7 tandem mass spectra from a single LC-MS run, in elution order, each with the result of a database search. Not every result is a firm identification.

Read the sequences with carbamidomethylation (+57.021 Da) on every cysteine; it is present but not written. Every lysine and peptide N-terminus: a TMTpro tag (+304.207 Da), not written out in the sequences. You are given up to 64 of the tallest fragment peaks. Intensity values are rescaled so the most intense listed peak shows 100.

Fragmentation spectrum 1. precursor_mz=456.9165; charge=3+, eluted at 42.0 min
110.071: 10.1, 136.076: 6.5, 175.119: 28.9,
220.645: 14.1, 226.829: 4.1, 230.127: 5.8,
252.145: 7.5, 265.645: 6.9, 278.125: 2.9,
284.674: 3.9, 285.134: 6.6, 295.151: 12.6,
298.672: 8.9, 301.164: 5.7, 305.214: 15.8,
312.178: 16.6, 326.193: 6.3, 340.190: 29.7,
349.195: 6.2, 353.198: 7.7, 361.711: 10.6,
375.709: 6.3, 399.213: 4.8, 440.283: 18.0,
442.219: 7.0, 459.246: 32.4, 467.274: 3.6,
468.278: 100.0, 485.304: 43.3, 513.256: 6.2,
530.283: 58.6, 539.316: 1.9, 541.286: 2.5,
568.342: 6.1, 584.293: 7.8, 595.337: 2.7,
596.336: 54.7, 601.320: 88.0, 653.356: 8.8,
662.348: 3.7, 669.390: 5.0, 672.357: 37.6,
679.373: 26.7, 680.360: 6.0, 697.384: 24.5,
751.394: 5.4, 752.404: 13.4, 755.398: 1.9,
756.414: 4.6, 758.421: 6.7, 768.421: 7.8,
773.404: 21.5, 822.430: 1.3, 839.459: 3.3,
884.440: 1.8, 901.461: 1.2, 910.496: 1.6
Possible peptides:
#1 YQTAAAFHR	99%
Calculated monoisotopic mass: 1367.7271 Da
Bonds covered: 8 of 8
What each peak is: 175.119 (y1); 312.178 (y2); 459.246 (y3); 230.127 (y3(2+)); 530.283 (y4); 265.645 (y4(2+)); 601.320 (y5); 301.164 (y5(2+)); 672.357 (y6); 773.404 (y7); 901.461 (y8); 468.278 (b1); 596.336 (b2); 697.384 (b3); 768.421 (b4); 839.459 (b5); 910.496 (b6); 295.151 (y2-NH3); 442.219 (y3-NH3); 513.256 (y4-NH3); 584.293 (y5-NH3); 755.398 (y7-H2O); 884.440 (y8-NH3); 679.373 (b3-H2O); 680.360 (b3-NH3); 751.394 (b4-NH3); 822.430 (b5-NH3); 440.283 (a1); 568.342 (a2); 669.390 (a3); 285.134 (int FH); 110.071 (imm. H); 136.076 (imm. Y); 305.214 (cleaved tag)

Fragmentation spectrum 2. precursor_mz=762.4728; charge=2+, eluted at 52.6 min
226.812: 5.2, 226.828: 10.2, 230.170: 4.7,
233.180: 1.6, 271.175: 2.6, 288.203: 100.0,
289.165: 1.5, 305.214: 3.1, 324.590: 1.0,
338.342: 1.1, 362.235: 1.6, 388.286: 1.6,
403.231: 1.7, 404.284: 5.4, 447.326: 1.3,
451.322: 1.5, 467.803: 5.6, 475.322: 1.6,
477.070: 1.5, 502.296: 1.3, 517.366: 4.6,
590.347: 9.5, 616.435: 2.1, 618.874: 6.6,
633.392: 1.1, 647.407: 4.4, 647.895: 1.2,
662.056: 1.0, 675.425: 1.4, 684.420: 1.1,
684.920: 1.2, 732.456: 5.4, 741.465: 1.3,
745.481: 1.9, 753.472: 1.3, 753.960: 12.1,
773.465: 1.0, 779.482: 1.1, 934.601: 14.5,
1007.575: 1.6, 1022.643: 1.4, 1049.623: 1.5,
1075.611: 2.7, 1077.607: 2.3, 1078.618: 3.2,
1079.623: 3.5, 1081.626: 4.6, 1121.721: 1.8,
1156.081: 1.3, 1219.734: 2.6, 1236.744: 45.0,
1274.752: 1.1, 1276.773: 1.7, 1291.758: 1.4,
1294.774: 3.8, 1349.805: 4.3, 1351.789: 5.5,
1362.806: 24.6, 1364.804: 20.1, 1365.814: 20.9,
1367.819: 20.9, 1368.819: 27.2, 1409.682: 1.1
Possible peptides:
#1 GIDKVDIR	99%
Calculated monoisotopic mass: 1522.9328 Da
Bonds covered: 7 of 7
What each peak is: 288.203 (y2); 403.231 (y3); 502.296 (y4); 934.601 (y5); 467.803 (y5(2+)); 1049.623 (y6); 362.235 (b1); 475.322 (b2); 590.347 (b3); 1022.643 (b4); 1121.721 (b5); 1236.744 (b6); 618.874 (b6(2+)); 1349.805 (b7); 675.425 (b7(2+)); 271.175 (y2-NH3); 1219.734 (b6-NH3); 447.326 (a2); 753.472 (precursor-H2O(2+)); 753.960 (precursor-NH3(2+)); 647.407 (int DKV); 305.214 (cleaved tag)

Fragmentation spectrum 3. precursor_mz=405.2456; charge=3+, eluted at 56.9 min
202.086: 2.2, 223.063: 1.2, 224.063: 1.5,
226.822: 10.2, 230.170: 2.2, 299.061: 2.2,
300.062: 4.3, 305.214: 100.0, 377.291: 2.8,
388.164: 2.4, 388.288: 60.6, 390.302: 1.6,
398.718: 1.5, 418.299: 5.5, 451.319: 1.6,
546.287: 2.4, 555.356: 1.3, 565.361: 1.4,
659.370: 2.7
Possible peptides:
#1 IHRRDGR	35%
#2 IHLELER	25%
More than one sequence is compatible with the scan.
What each peak is for the leading candidate: 659.370 (y5); 398.718 (y6(2+)); 418.299 (b1); 555.356 (b2); 390.302 (a1); 305.214 (cleaved tag)

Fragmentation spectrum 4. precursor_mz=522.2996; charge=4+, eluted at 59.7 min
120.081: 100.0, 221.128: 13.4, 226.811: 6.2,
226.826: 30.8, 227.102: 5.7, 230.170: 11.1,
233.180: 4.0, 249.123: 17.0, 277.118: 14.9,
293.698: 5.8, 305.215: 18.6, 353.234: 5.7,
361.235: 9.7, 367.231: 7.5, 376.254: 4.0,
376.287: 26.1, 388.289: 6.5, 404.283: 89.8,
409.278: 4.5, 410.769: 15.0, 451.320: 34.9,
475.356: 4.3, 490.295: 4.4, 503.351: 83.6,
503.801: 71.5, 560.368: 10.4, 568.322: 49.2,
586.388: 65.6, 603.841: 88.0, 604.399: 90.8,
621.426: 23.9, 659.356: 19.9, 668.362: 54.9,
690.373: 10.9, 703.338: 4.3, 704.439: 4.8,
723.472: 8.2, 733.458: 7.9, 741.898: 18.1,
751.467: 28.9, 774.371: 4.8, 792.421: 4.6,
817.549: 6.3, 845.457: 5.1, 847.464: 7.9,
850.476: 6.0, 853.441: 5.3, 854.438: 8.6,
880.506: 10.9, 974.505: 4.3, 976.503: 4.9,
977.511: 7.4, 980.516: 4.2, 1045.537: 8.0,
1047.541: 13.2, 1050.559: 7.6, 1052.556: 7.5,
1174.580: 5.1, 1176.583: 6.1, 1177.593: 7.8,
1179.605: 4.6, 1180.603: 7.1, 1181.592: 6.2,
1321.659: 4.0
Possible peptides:
#1 VVTFEAEGEVNRK	99%
Calculated monoisotopic mass: 2085.1715 Da
Bonds covered: 10 of 12
What each peak is: 451.320 (y1); 361.235 (y3(2+)); 410.769 (y4(2+)); 503.801 (y6(2+)); 568.322 (y7(2+)); 603.841 (y8(2+)); 668.362 (y9(2+)); 741.898 (y10(2+)); 792.421 (y11(2+)); 404.283 (b1); 503.351 (b2); 604.399 (b3); 751.467 (b4); 880.506 (b5); 704.439 (y3-NH3); 659.356 (y9-H2O(2+)); 586.388 (b3-H2O); 733.458 (b4-H2O); 376.287 (a1); 475.356 (a2); 723.472 (a4); 221.128 (int TF-CO); 249.123 (int TF); 277.118 (int FE); 120.081 (imm. F); 305.215 (cleaved tag)

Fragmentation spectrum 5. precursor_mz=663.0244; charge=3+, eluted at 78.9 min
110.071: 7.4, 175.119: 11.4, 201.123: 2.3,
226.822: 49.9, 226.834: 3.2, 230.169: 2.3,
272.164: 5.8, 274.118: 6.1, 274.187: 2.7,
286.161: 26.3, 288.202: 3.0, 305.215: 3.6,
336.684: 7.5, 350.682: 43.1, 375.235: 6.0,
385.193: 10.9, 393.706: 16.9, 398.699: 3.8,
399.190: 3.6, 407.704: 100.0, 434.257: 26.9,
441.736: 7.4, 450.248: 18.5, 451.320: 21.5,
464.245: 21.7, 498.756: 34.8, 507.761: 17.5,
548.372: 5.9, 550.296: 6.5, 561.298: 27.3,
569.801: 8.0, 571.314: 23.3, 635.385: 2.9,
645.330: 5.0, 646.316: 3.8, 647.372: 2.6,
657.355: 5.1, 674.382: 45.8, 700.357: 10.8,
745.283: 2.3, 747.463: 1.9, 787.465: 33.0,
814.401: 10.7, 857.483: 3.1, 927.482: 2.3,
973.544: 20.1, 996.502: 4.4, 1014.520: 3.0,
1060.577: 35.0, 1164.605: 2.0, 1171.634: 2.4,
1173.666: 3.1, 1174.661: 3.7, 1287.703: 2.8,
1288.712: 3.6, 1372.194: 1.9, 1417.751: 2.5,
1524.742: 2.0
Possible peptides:
#1 EHENISWILGESLR	99%
Calculated monoisotopic mass: 1986.0495 Da
Bonds covered: 12 of 13
What each peak is: 175.119 (y1); 288.202 (y2); 375.235 (y3); 561.298 (y5); 674.382 (y6); 787.465 (y7); 973.544 (y8); 1060.577 (y9); 1173.666 (y10); 1287.703 (y11); 434.257 (b1); 571.314 (b2); 286.161 (b2(2+)); 700.357 (b3); 350.682 (b3(2+)); 814.401 (b4); 407.704 (b4(2+)); 927.482 (b5); 464.245 (b5(2+)); 1014.520 (b6); 507.761 (b6(2+)); 398.699 (b4-H2O(2+)); 399.190 (b4-NH3(2+)); 996.502 (b6-H2O); 498.756 (b6-H2O(2+)); 201.123 (int IS); 274.118 (int SW); 110.071 (imm. H); 305.215 (cleaved tag); 1174.661 (y10+i); 1288.712 (y11+i)

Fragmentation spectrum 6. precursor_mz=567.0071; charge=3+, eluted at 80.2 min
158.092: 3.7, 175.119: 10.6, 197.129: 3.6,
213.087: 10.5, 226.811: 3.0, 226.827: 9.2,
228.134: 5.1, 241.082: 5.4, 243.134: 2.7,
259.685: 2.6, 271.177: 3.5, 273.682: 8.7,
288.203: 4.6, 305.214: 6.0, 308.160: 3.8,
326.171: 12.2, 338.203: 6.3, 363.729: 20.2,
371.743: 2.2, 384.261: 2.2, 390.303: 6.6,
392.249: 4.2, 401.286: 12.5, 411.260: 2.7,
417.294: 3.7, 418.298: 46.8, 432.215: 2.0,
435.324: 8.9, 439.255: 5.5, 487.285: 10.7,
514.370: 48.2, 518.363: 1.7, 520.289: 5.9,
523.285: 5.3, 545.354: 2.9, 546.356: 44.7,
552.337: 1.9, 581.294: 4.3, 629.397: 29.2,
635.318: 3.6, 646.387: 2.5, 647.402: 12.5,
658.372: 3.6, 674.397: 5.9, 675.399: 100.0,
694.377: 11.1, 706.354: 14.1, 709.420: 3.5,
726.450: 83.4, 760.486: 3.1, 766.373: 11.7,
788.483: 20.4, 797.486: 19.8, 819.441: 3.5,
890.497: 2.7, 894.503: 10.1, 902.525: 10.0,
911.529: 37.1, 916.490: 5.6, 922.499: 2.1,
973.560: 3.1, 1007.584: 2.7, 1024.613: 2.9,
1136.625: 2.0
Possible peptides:
#1 LQELNAPDIIIR	99%
Calculated monoisotopic mass: 1698.0001 Da
Bonds covered: 11 of 11
What each peak is: 175.119 (y1); 288.203 (y2); 401.286 (y3); 514.370 (y4); 629.397 (y5); 726.450 (y6); 363.729 (y6(2+)); 797.486 (y7); 911.529 (y8); 1024.613 (y9); 418.298 (b1); 546.356 (b2); 675.399 (b3); 788.483 (b4); 902.525 (b5); 973.560 (b6); 158.092 (y1-NH3); 271.177 (y2-NH3); 384.261 (y3-NH3); 709.420 (y6-NH3); 894.503 (y8-NH3); 1007.584 (y9-NH3); 1136.625 (y10-NH3); 658.372 (b3-NH3); 390.303 (a1); 518.363 (a2); 647.402 (a3); 760.486 (a4); 213.087 (int PD); 228.134 (int LN); 243.134 (int EL); 326.171 (int PDI); 439.255 (int PDII); 552.337 (int PDIII); 305.214 (cleaved tag)

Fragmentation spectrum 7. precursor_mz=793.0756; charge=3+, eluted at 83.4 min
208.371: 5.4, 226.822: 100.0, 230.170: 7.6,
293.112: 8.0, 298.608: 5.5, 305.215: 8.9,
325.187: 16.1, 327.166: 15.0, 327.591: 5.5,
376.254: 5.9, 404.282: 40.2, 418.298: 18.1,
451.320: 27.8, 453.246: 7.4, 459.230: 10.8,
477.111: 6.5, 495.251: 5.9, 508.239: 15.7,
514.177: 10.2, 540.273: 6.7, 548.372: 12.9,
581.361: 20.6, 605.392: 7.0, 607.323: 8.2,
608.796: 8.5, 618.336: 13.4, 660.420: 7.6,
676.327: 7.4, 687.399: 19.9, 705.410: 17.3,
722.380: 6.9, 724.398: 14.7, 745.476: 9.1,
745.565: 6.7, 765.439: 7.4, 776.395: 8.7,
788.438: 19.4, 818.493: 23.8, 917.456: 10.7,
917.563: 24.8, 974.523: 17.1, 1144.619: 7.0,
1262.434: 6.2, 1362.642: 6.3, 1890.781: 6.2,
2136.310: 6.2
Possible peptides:
#1 VPEGDDASTGAVWGLPQAFR	90%
Calculated monoisotopic mass: 2376.2035 Da
Bonds covered: 7 of 19
What each peak is: 618.336 (y5); 788.438 (y7); 974.523 (y8); 1144.619 (y10); 404.282 (b1); 687.399 (b4); 917.456 (b6); 722.380 (y14-NH3(2+)); 514.177 (int PEGDD); 305.215 (cleaved tag)

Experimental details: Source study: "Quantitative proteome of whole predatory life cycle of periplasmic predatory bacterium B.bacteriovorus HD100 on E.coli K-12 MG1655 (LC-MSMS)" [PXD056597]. The sample derives from Bdellovibrio bacteriovorus HD100. Conditions of this sample: strain: HD100 and K-12 MG1655; material: cell pellet; genotype: wild type; medium: Ca/HEPES buffer. For digestion, trypsin was used. For these measurements the instrument was Orbitrap Fusion Lumos.